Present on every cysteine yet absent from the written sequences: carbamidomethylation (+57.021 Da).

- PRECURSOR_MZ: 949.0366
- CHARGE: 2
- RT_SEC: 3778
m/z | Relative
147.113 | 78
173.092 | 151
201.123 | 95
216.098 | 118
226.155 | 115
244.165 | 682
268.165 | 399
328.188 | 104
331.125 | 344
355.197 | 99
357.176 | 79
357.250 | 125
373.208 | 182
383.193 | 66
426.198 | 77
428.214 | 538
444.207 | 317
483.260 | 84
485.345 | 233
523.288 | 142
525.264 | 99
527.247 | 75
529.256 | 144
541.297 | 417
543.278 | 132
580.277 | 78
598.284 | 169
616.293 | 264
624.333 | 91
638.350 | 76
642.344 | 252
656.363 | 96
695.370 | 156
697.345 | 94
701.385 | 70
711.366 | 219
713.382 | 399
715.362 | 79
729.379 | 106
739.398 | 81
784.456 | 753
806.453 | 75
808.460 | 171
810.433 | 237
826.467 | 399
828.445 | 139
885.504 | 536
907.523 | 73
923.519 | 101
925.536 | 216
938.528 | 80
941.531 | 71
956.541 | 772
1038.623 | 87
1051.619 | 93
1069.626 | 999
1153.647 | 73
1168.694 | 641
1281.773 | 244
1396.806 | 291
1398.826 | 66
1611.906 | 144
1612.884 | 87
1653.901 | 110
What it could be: {"ATISQDLVLATPSDKLPK": "99%"}
Theoretical neutral mass: 1896.0568 Da
Precursor mass error: +1.0 ppm
Matched intensity: 76%
Measured neutral mass: 1896.059 Da
Peak assignments: 147.113 is y1, 173.092 is b2, 201.123 is IS internal, 216.098 is SQ internal, 226.155 is y2-18, 244.165 is y2, 268.165 is b3-18, 328.188 is DLV internal, 331.125 is SQD internal, 355.197 is b4-18, 357.176 is QDL internal, 357.250 is y3, 373.208 is b4, 428.214 is PSDK internal, 444.207 is ISQD internal, 483.260 is b5-18, 485.345 is y4, 541.297 is PSDKL internal, 598.284 is b6-18, 616.293 is b6, 638.350 is PSDKLP internal, 701.385 is a7, 711.366 is b7-18, 729.379 is b7, 784.456 is y7, 806.453 is y15^2, 810.433 is b8-18, 828.445 is b8, 885.504 is y8, 923.519 is b9-18, 938.528 is y9-18, 941.531 is b9, 956.541 is y9, 1051.619 is y10-18, 1069.626 is y10, 1168.694 is y11, 1281.773 is y12, 1396.806 is y13, 1611.906 is y15, 1653.901 is b16

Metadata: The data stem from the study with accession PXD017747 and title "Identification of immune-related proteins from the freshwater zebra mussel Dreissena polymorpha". The sample was taken from Dreissena polymorpha. Digested with trypsin. The peptides were measured on Q Exactive HF.